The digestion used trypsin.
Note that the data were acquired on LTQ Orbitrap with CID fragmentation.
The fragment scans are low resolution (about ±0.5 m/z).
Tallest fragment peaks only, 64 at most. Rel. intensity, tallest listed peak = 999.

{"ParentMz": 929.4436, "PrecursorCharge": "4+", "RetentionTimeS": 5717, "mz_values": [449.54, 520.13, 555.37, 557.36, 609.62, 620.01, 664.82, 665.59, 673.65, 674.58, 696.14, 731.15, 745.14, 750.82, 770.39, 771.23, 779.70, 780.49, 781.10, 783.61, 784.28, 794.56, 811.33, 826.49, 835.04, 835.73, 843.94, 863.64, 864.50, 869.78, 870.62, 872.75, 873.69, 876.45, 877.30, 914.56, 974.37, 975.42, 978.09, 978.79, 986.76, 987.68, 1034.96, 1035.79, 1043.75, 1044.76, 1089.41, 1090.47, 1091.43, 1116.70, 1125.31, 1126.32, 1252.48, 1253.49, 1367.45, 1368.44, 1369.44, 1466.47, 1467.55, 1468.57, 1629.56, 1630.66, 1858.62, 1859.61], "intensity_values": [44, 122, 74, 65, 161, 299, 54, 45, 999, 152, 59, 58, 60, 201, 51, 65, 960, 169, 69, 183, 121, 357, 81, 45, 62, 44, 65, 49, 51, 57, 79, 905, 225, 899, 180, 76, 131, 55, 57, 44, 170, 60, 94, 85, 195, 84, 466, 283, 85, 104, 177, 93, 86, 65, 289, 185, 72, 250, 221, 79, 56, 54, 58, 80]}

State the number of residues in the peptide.
31 residues in total.

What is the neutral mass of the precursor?
Multiplying (m/z − 1.00728) by 4 gives a neutral mass of 3713.745 Da.

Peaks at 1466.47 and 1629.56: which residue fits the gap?
Delta = 163.09; match: tyrosine (Y) (residue mass 163.06).

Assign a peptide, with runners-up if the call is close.
[Gln->pyro-Glu]-QEWDRIYDYDVYNDLGEPDKGQSYARPILGR
Probability: 0.99
Alternative assignments: -

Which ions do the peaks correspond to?
555.37 [y5] | 609.62 [y11^2+] | 620.01 [y17^3+] | 673.65 [y12^2+] | 696.14 [y19^3+] | 731.15 [y13^2+] | 779.70 [y14^2+] | 783.61 [y21^3+] | 811.33 [b6] | 835.04 [y15-H2O^2+] | 843.94 [y15^2+] | 872.75 [y16^2+ or b13^2+] | 876.45 [y23^3+] | 914.56 [y24^3+] | 974.37 [b7] | 975.42 [b7 iso1] | 986.76 [y18^2+ or b15^2+] | 1034.96 [y19-NH3^2+ or y19-H2O^2+] | 1043.75 [y19^2+] | 1089.41 [b8] | 1090.47 [b8 iso1] | 1125.31 [y20^2+] | 1252.48 [b9] | 1253.49 [b9 iso1] | 1367.45 [b10] | 1368.44 [b10 iso1] | 1466.47 [b11] | 1467.55 [b11 iso1] | 1629.56 [b12] | 1630.66 [b12 iso1] | 1858.62 [b14] | 1859.61 [b14 iso1]